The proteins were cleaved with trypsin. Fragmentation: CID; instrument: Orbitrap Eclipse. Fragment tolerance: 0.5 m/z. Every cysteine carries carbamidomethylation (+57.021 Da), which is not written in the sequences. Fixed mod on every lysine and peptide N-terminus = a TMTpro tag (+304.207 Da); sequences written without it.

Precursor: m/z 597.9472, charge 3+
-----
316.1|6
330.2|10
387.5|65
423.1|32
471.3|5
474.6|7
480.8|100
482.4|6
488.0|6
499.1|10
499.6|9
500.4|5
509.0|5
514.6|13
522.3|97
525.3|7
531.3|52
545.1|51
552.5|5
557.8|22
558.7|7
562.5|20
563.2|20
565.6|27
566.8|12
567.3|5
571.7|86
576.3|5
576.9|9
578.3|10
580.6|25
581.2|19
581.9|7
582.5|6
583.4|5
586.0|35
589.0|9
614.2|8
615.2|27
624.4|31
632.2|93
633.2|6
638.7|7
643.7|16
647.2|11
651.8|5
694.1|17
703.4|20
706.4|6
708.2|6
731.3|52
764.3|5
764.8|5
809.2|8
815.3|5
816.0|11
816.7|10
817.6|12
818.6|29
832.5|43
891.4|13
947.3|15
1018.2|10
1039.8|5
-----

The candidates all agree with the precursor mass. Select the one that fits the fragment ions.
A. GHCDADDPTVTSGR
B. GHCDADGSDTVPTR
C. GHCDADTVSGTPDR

It is C, GHCDADTVSGTPDR.

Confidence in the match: near certain
Fragment ions: 330.2 = b3^2 | 423.1 = b5^2 | 480.8 = b6^2 | 488.0 = y4 | 499.1 = b2 | 522.3 = b7-H2O^2 | 531.3 = b7^2 | 545.1 = y5 | 567.3 = y11^2 | 571.7 = b8-H2O^2 | 580.6 = b8^2 | 614.2 = y6-H2O | 615.2 = y6-NH3 or b9-H2O^2 | 624.4 = b9^2 | 632.2 = y6 | 633.2 = y6 M+1 | 643.7 = b10-H2O^2 | 647.2 = y12^2 | 703.4 = b11^2 | 731.3 = y7 | 809.2 = b13^2 | 832.5 = y8 | 947.3 = y9